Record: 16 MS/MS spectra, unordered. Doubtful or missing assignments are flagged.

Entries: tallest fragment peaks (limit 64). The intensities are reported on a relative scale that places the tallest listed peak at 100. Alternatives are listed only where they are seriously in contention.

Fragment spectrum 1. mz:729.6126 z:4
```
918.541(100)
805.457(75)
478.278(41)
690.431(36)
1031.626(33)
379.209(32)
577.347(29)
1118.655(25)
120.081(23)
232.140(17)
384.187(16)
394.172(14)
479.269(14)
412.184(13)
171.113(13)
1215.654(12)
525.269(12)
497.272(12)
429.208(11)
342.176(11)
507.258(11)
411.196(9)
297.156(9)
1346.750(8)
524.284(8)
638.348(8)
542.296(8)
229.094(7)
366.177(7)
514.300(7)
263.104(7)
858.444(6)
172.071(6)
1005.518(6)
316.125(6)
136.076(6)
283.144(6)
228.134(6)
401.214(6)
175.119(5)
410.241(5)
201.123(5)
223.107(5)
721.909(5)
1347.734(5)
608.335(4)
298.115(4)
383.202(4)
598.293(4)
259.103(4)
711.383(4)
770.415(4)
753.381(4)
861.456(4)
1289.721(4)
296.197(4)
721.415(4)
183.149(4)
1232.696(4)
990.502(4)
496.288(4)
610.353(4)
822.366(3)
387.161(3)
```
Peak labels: 598.293 -> y5+ | 711.383 -> y6+ | 858.444 -> y7+ | 1005.518 -> y8+ | 1215.654 -> y10+ | 608.335 -> y10++ | 412.184 -> b3+ | 394.172 -> b3-H2O+ | 822.366 -> b7-H2O+ | 283.144 -> a2+ | 384.187 -> a3+ | 120.081 -> imm. F | 136.076 -> imm. Y
Hits: {"FYTEEGIFDLVGNNTPIFFIQDAHK": "90%"}
Monoisotopic mass: 2914.4178 Da; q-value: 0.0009; Precursor neutral mass: 2914.421 Da

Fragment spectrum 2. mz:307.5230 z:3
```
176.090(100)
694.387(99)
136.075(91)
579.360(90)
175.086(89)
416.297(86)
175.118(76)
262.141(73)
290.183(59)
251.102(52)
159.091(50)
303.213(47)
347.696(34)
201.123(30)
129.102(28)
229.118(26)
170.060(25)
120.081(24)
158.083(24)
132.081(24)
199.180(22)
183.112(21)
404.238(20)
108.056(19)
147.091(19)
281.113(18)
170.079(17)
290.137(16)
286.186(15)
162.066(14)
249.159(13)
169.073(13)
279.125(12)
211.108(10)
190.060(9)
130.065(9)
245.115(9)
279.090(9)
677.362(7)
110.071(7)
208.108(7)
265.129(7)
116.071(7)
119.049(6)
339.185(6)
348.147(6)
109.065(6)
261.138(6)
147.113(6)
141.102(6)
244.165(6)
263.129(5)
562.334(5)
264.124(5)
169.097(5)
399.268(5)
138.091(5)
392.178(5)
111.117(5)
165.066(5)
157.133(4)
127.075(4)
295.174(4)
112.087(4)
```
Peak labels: 175.118 -> y1+ | 303.213 -> y2+ | 416.297 -> y3+ | 579.360 -> y4+ | 290.183 -> y4++ | 694.387 -> y5+ | 347.696 -> y5++ | 404.238 -> y6++ | 286.186 -> y2-NH3+ | 399.268 -> y3-NH3+ | 562.334 -> y4-NH3+ | 677.362 -> y5-NH3+ | 339.185 -> y5-NH3++ | 199.180 -> a2+ | 201.123 -> internal LD-CO | 229.118 -> internal LD | 392.178 -> internal LDY | 112.087 -> imm. R-NH3 | 136.075 -> imm. Y
Hits: {"LLDYLKR": "90%", "IIDYIKR": "10%"}
These differ only by I and L, which have the same mass.
Monoisotopic mass: 919.5491 Da; Precursor neutral mass: 919.547 Da

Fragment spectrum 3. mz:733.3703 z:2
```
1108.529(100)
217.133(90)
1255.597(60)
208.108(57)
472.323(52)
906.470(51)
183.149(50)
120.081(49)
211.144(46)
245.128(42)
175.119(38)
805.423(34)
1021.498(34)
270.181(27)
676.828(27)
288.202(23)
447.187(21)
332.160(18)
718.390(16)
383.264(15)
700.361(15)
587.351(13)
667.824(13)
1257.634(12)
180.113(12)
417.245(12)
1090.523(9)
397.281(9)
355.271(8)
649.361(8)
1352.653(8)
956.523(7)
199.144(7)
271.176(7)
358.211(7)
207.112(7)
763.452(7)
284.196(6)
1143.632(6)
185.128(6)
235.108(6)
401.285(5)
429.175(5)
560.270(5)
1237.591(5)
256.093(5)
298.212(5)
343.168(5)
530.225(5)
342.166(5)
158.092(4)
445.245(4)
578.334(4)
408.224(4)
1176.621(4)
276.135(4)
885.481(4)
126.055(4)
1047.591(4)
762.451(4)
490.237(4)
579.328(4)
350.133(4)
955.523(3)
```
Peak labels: 175.119 -> y1+ | 288.202 -> y2+ | 401.285 -> y3+ | 472.323 -> y4+ | 587.351 -> y5+ | 718.390 -> y6+ | 805.423 -> y7+ | 906.470 -> y8+ | 1021.498 -> y9+ | 1108.529 -> y10+ | 1255.597 -> y11+ | 1352.653 -> y12+ | 676.828 -> y12++ | 211.144 -> b2+ | 358.211 -> b3+ | 445.245 -> b4+ | 560.270 -> b5+ | 158.092 -> y1-NH3+ | 271.176 -> y2-NH3+ | 1090.523 -> y10-H2O+ | 1237.591 -> y11-H2O+ | 667.824 -> y12-H2O++ | 183.149 -> a2+ | 185.128 -> internal AI | 207.112 -> internal FS-CO | 217.133 -> internal PF-CO | 235.108 -> internal FS | 245.128 -> internal PF | 298.212 -> internal AII | 332.160 -> internal PFS | 350.133 -> internal FSD | 447.187 -> internal PFSD | 120.081 -> imm. F
Hits: {"LPFSDTSMDAIIR": "99%"}
Monoisotopic mass: 1464.7283 Da; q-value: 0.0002; Precursor neutral mass: 1464.726 Da

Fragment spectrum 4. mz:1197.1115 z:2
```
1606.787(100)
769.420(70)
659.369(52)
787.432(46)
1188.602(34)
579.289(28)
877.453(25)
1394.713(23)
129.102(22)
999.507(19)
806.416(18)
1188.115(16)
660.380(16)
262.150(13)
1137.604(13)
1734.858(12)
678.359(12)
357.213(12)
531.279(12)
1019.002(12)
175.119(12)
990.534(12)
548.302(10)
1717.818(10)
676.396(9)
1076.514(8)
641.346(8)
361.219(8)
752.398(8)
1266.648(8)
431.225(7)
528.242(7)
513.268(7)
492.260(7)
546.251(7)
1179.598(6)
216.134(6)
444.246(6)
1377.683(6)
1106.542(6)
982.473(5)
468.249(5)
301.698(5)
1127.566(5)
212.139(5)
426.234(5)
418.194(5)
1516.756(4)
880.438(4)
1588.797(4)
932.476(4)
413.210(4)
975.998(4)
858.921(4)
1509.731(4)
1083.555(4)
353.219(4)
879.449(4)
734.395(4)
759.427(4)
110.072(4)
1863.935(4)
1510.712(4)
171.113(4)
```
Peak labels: 175.119 -> y1+ | 262.150 -> y2+ | 361.219 -> y3+ | 492.260 -> y4+ | 579.289 -> y5+ | 678.359 -> y6+ | 806.416 -> y7+ | 877.453 -> y8+ | 990.534 -> y9+ | 1137.604 -> y10+ | 1266.648 -> y11+ | 1394.713 -> y12+ | 1509.731 -> y13+ | 1606.787 -> y14+ | 1734.858 -> y15+ | 1019.002 -> y18++ | 1076.514 -> y19++ | 357.213 -> b3+ | 444.246 -> b4+ | 531.279 -> b5+ | 659.369 -> b6+ | 787.432 -> b7+ | 999.507 -> b9+ | 1127.566 -> b10+ | 1516.756 -> b13+ | 1377.683 -> y12-NH3+ | 1717.818 -> y15-NH3+ | 858.921 -> y15-H2O++ | 426.234 -> b4-H2O+ | 513.268 -> b5-H2O+ | 769.420 -> b7-H2O+ | 982.473 -> b9-NH3+ | 1188.115 -> precursor-H2O++ | 1188.602 -> precursor-NH3++ | 216.134 -> internal SK | 418.194 -> internal DSSK | 431.225 -> internal SSKQ
Hits: {"KLDSSKQPDQEFLAQVSMVSR": "99%"}
Monoisotopic mass: 2392.2057 Da; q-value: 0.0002; Precursor neutral mass: 2392.208 Da

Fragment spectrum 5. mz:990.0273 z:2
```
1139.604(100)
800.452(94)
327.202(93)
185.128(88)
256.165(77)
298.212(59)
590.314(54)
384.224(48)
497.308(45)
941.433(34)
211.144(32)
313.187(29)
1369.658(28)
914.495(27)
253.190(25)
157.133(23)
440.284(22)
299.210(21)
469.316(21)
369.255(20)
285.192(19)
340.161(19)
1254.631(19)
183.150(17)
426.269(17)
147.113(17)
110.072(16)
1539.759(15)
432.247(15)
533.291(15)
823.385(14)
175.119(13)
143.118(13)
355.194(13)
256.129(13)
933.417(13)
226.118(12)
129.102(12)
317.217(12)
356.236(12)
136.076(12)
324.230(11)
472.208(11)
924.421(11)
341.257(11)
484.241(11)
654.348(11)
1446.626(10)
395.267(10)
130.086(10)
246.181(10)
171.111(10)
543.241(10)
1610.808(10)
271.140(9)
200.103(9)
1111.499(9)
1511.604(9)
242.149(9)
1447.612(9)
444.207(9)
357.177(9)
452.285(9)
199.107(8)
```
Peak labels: 147.113 -> y1+ | 246.181 -> y2+ | 317.217 -> y3+ | 432.247 -> y4+ | 533.291 -> y5+ | 590.314 -> y6+ | 800.452 -> y8+ | 914.495 -> y9+ | 1139.604 -> y11+ | 1254.631 -> y12+ | 1369.658 -> y13+ | 1539.759 -> y15+ | 1610.808 -> y16+ | 185.128 -> b2+ | 298.212 -> b3+ | 440.284 -> b5+ | 497.308 -> b6+ | 129.102 -> y1-H2O+ | 130.086 -> y1-NH3+ | 299.210 -> y3-H2O+ | 157.133 -> a2+ | 469.316 -> a6+ | 143.118 -> internal GI-CO | 171.111 -> internal GI | 183.150 -> internal PI-CO | 200.103 -> internal AAG | 211.144 -> internal PI | 226.118 -> internal PQ | 242.149 -> internal AGI | 256.165 -> internal AIA | 313.187 -> internal IAAG | 327.202 -> internal AIAA | 340.161 -> internal PQN | 357.177 -> internal AGID | 484.241 -> internal PIGTD
Hits: {"IAIAAGIDDPQNPIGTDAVK": "99%"}
Monoisotopic mass: 1978.0371 Da; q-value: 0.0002; Precursor neutral mass: 1978.040 Da

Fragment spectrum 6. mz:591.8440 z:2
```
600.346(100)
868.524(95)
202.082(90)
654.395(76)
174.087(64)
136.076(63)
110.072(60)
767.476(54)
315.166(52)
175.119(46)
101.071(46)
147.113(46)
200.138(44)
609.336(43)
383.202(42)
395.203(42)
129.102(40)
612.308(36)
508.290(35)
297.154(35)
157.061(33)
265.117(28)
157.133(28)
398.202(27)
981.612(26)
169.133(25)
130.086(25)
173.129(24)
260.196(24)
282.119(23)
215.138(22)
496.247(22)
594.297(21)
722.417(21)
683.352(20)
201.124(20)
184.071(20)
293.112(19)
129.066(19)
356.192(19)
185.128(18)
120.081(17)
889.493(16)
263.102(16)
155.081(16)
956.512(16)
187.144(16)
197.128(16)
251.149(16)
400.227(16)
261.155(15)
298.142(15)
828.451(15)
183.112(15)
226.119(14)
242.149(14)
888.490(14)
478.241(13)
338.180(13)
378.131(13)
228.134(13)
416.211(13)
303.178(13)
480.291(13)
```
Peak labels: 147.113 -> y1+ | 260.196 -> y2+ | 654.395 -> y6+ | 767.476 -> y7+ | 868.524 -> y8+ | 981.612 -> y9+ | 202.082 -> b2+ | 315.166 -> b3+ | 416.211 -> b4+ | 129.102 -> y1-H2O+ | 130.086 -> y1-NH3+ | 184.071 -> b2-H2O+ | 297.154 -> b3-H2O+ | 298.142 -> b3-NH3+ | 398.202 -> b4-H2O+ | 174.087 -> a2+ | 282.119 -> internal GSH | 338.180 -> internal SHI | 395.203 -> internal LGSH | 110.072 -> imm. H
Hits: {"NSLTLGSHILK": "99%"}
Monoisotopic mass: 1181.6768 Da; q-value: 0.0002; Precursor neutral mass: 1181.673 Da

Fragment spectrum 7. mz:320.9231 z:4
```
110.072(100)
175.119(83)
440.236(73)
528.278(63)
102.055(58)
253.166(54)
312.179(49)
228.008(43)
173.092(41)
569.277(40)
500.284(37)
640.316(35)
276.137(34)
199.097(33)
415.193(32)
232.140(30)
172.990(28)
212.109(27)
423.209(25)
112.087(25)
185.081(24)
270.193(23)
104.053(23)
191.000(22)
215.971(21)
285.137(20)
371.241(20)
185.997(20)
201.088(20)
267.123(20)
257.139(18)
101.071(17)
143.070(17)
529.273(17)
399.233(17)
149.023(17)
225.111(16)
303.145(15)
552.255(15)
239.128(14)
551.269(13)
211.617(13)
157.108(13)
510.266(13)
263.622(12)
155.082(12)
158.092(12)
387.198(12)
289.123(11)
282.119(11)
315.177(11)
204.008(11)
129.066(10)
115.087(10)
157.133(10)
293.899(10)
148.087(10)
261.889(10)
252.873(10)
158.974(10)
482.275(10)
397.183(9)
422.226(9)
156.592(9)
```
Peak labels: 175.119 -> y1+ | 312.179 -> y2+ | 156.592 -> y2++ | 440.236 -> y3+ | 569.277 -> y4+ | 640.316 -> y5+ | 270.193 -> b2+ | 399.233 -> b3+ | 528.278 -> b4+ | 157.108 -> y1-H2O+ | 158.092 -> y1-NH3+ | 422.226 -> y3-H2O+ | 423.209 -> y3-NH3+ | 212.109 -> y3-NH3++ | 551.269 -> y4-H2O+ | 552.255 -> y4-NH3+ | 276.137 -> y4-H2O++ | 253.166 -> b2-NH3+ | 510.266 -> b4-H2O+ | 371.241 -> a3+ | 500.284 -> a4+ | 173.092 -> internal AE-CO | 201.088 -> internal AE | 397.183 -> internal REE-H2O | 415.193 -> internal REE | 101.071 -> imm. Q | 102.055 -> imm. E | 110.072 -> imm. H | 112.087 -> imm. R-NH3
Hits: {"LREEIAEQHR": "99%"}
Monoisotopic mass: 1279.6633 Da; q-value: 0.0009; Precursor neutral mass: 1279.663 Da

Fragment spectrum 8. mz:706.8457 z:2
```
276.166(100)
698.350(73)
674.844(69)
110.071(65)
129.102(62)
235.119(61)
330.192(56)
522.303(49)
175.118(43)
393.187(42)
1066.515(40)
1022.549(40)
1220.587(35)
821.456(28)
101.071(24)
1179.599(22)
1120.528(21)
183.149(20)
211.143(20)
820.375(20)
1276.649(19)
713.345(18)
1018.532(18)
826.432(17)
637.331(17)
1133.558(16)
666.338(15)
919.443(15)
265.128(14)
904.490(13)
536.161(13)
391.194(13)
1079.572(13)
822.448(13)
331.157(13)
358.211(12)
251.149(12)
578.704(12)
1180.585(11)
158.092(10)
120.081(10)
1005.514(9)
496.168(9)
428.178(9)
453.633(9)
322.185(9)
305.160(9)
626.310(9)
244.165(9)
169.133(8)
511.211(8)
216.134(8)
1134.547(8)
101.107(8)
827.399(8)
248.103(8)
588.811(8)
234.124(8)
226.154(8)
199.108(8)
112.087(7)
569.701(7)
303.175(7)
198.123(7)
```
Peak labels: 175.118 -> y1+ | 322.185 -> y2+ | 522.303 -> y4+ | 637.331 -> y5+ | 821.456 -> y7+ | 216.134 -> b2+ | 331.157 -> b3+ | 158.092 -> y1-NH3+ | 305.160 -> y2-NH3+ | 904.490 -> y8-CH4SO+ | 1018.532 -> y9-CH4SO+ | 1133.558 -> y10-CH4SO+ | 1220.587 -> y11-CH4SO+ | 198.123 -> b2-H2O+ | 199.108 -> b2-NH3+ | 428.178 -> b4-NH3+ | 101.107 -> a1+ | 674.844 -> precursor-CH4SO++ | 112.087 -> imm. R-NH3 | 120.081 -> imm. F
Hits: {"KSDNM(ox)IADTVFR": "99%"}
Monoisotopic mass: 1411.6766 Da; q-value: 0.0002; Precursor neutral mass: 1411.677 Da

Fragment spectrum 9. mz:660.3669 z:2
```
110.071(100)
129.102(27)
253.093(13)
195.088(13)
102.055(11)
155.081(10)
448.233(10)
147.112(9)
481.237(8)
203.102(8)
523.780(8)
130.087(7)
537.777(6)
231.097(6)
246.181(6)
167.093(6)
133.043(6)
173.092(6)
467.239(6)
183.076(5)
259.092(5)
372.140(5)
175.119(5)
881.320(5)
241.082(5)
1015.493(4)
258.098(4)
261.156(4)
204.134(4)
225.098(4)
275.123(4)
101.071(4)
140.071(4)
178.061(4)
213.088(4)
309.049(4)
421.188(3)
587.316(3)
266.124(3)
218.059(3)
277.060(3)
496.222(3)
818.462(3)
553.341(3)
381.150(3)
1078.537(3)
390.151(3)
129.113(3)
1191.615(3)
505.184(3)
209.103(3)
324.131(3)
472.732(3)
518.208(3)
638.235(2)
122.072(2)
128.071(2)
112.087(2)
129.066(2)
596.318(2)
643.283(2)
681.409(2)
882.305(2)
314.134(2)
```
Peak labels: 147.112 -> y1+ | 246.181 -> y2+ | 553.341 -> y5+ | 681.409 -> y6+ | 818.462 -> y7+ | 1078.537 -> y9+ | 1191.615 -> y10+ | 596.318 -> y10++ | 481.237 -> b8++ | 537.777 -> b9++ | 587.316 -> b10++ | 129.102 -> y1-H2O+ | 130.087 -> y1-NH3+ | 472.732 -> b8-NH3++ | 101.071 -> imm. Q | 102.055 -> imm. E | 110.071 -> imm. H
Hits: {"KLEMHQGHLVK": "99%"}
Monoisotopic mass: 1318.7180 Da; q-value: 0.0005; Precursor neutral mass: 1318.719 Da

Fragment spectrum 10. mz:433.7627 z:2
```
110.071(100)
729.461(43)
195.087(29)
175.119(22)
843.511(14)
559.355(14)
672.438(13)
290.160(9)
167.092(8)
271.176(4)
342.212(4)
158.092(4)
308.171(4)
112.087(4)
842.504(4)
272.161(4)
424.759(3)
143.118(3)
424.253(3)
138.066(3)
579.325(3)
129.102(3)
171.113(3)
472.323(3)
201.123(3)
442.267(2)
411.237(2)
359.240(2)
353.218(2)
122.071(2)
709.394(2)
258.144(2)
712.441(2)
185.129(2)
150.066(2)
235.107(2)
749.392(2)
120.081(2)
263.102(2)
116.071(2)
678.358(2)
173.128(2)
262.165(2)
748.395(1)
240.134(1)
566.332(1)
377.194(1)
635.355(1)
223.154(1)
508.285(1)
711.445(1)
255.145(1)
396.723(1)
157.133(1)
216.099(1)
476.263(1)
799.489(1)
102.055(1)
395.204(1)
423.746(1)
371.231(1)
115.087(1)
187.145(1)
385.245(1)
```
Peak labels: 175.119 -> y1+ | 359.240 -> y3+ | 472.323 -> y4+ | 559.355 -> y5+ | 672.438 -> y6+ | 729.461 -> y7+ | 195.087 -> b2+ | 308.171 -> b3+ | 395.204 -> b4+ | 508.285 -> b5+ | 579.325 -> b6+ | 158.092 -> y1-NH3+ | 271.176 -> y2-NH3+ | 342.212 -> y3-NH3+ | 711.445 -> y7-H2O+ | 712.441 -> y7-NH3+ | 377.194 -> b4-H2O+ | 167.092 -> a2+ | 424.759 -> precursor-H2O++ | 143.118 -> internal GI-CO | 157.133 -> internal LA-CO | 171.113 -> internal GI | 173.128 -> internal IS-CO | 185.129 -> internal LA | 201.123 -> internal IS | 240.134 -> internal GIS-H2O | 258.144 -> internal GIS | 272.161 -> internal SLA | 371.231 -> internal GISL | 385.245 -> internal ISLA | 110.071 -> imm. H | 112.087 -> imm. R-NH3
Hits: {"HGISLALR": "99%"}
Monoisotopic mass: 865.5134 Da; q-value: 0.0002; Precursor neutral mass: 865.511 Da

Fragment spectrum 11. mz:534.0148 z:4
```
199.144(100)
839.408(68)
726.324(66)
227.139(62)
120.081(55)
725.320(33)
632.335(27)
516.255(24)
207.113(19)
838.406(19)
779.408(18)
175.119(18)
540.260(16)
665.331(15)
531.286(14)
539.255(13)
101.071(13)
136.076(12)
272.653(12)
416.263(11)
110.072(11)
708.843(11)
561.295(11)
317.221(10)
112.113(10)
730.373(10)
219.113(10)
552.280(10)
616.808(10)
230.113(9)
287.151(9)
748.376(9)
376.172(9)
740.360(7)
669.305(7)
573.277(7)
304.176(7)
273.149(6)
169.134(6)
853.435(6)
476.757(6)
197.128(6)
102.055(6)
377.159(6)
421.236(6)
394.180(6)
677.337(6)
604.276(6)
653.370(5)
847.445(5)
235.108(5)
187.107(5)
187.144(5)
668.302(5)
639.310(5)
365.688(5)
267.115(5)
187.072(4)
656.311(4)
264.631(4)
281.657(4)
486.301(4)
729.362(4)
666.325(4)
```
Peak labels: 175.119 -> y1+ | 421.236 -> y7++ | 552.280 -> y9++ | 616.808 -> y10++ | 665.331 -> y11++ | 708.843 -> y12++ | 604.276 -> b5+ | 102.055 -> imm. E | 120.081 -> imm. F
Hits: {"M(ox)KNDVISPEFDENGRPLR": "90%"}
Monoisotopic mass: 2132.0321 Da; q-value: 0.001; Precursor neutral mass: 2132.030 Da

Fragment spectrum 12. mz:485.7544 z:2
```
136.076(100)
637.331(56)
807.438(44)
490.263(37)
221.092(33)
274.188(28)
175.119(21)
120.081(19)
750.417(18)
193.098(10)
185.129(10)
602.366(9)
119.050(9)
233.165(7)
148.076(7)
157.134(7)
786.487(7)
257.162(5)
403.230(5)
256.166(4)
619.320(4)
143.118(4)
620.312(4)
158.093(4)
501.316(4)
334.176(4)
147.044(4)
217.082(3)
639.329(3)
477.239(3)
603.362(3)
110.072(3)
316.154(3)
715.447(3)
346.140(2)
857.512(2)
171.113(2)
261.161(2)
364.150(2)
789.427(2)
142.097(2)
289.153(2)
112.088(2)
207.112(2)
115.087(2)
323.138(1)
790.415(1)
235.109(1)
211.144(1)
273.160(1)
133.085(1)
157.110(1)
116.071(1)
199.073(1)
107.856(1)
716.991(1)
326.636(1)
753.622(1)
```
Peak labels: 175.119 -> y1+ | 274.188 -> y2+ | 403.230 -> y3+ | 490.263 -> y4+ | 637.331 -> y5+ | 750.417 -> y6+ | 807.438 -> y7+ | 221.092 -> b2+ | 334.176 -> b3+ | 157.110 -> y1-H2O+ | 158.093 -> y1-NH3+ | 257.162 -> y2-NH3+ | 619.320 -> y5-H2O+ | 789.427 -> y7-H2O+ | 790.415 -> y7-NH3+ | 193.098 -> a2+ | 477.239 -> precursor-NH3++ | 143.118 -> internal GL-CO | 171.113 -> internal GL | 199.073 -> internal SE-H2O | 207.112 -> internal FS-CO | 217.082 -> internal SE | 233.165 -> internal LF-CO | 235.109 -> internal FS | 261.161 -> internal LF | 346.140 -> internal FSE-H2O | 364.150 -> internal FSE | 112.088 -> imm. R-NH3 | 120.081 -> imm. F | 136.076 -> imm. Y
Hits: {"YGLFSEVR": "99%"}
Monoisotopic mass: 969.4920 Da; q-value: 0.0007; Precursor neutral mass: 969.494 Da

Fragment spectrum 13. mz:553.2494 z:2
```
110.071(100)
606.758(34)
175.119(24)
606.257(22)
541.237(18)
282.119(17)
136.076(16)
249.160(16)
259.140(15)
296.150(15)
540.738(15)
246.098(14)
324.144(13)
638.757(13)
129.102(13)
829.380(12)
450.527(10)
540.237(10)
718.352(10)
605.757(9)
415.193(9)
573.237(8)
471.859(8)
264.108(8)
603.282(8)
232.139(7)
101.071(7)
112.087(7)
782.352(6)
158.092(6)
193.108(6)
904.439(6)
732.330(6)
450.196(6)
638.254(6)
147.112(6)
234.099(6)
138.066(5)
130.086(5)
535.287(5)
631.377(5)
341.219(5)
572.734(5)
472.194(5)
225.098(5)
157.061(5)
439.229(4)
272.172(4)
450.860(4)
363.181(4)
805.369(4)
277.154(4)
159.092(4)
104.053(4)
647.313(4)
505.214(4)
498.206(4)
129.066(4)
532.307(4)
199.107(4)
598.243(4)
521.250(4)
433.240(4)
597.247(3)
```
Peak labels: 147.112 -> y1+ | 782.352 -> y7+ | 324.144 -> b2+ | 129.102 -> y1-H2O+ | 130.086 -> y1-NH3+ | 647.313 -> y6-CH4SO+ | 718.352 -> y7-CH4SO+ | 904.439 -> y8-CH4SO+ | 296.150 -> a2+ | 521.250 -> precursor-CH4SO++ | 101.071 -> imm. Q | 104.053 -> imm. M | 110.071 -> imm. H | 159.092 -> imm. W
Hits: {"HWAMSM(ox)AQK": "55%", "HWAM(ox)SMAQK": "35%"}
These differ only in where the modification sits.
Precursor neutral mass: 1104.484 Da

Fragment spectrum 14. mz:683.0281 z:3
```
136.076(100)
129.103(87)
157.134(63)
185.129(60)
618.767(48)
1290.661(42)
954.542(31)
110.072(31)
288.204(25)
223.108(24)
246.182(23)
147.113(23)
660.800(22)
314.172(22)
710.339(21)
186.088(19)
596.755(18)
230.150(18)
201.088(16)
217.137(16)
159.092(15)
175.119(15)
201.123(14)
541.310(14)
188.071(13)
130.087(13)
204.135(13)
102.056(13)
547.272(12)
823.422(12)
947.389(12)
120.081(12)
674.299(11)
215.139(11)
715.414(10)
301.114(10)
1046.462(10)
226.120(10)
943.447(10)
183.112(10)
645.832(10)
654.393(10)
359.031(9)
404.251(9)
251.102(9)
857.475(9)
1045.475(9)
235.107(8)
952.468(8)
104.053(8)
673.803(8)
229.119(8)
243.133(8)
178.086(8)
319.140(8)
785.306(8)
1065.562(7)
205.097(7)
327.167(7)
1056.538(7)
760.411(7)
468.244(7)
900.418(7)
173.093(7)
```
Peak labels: 147.113 -> y1+ | 246.182 -> y2+ | 547.272 -> y5+ | 710.339 -> y6+ | 823.422 -> y7+ | 952.468 -> y8+ | 1290.661 -> y11+ | 645.832 -> y11++ | 760.411 -> y13++ | 185.129 -> b2+ | 314.172 -> b3+ | 129.103 -> y1-H2O+ | 130.087 -> y1-NH3+ | 157.134 -> a2+ | 468.244 -> internal PQLE | 102.056 -> imm. E | 136.076 -> imm. Y
Hits: {"LAEVDTKPQLEIYADDVK": "99%"}
Monoisotopic mass: 2046.0521 Da; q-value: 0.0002; Precursor neutral mass: 2046.062 Da

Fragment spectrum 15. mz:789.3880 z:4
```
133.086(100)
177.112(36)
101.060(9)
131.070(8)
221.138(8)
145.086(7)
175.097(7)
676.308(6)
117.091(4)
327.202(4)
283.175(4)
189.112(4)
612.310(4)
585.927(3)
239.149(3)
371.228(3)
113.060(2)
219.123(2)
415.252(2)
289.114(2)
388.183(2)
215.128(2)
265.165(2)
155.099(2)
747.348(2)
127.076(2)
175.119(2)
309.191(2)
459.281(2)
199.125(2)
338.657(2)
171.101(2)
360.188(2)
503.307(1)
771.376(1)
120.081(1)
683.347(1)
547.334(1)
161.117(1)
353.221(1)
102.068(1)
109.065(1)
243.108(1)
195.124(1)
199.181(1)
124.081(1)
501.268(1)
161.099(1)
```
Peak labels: 175.119 -> y1+ | 676.308 -> y6+ | 338.657 -> y6++ | 747.348 -> y7+ | 289.114 -> b3+ | 388.183 -> b4+ | 501.268 -> b5+ | 612.310 -> y6-CH4SO+ | 683.347 -> y7-CH4SO+ | 360.188 -> a4+ | 120.081 -> imm. F
Hits: {"SSNVLLFDDDVAKIADFDLSNQAPDM(ox)AAR": "60%"}
Precursor neutral mass: 3153.523 Da

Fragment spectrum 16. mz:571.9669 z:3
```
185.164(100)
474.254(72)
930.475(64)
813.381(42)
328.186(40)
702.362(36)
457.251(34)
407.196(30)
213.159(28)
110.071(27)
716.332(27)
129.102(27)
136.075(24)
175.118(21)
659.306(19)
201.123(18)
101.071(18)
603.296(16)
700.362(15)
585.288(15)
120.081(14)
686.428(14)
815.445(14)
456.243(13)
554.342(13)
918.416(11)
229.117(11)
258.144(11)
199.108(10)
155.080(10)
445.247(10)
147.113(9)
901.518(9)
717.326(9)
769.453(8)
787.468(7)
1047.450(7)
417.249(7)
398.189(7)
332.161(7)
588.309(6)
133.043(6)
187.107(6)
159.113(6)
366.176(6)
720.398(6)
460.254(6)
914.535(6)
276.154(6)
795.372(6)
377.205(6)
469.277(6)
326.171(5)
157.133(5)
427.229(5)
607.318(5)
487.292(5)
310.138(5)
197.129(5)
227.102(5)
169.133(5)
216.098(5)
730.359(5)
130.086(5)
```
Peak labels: 175.118 -> y1+ | 457.251 -> y4+ | 659.306 -> y6+ | 716.332 -> y7+ | 813.381 -> y8+ | 407.196 -> y8++ | 460.254 -> b4+ | 686.428 -> b6+ | 787.468 -> b7+ | 901.518 -> b8+ | 795.372 -> y8-H2O+ | 398.189 -> y8-H2O++ | 769.453 -> b7-H2O+ | 332.161 -> internal PSF | 445.247 -> internal PSFL | 101.071 -> imm. Q | 120.081 -> imm. F
Hits: {"KPSFLITNPGSDQGPR": "99%"}
Monoisotopic mass: 1712.8846 Da; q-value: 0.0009; Precursor neutral mass: 1712.879 Da

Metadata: Proteins were proteolysed with trypsin. Tandem mass spectra were obtained on Q Exactive HF by means of HCD fragmentation.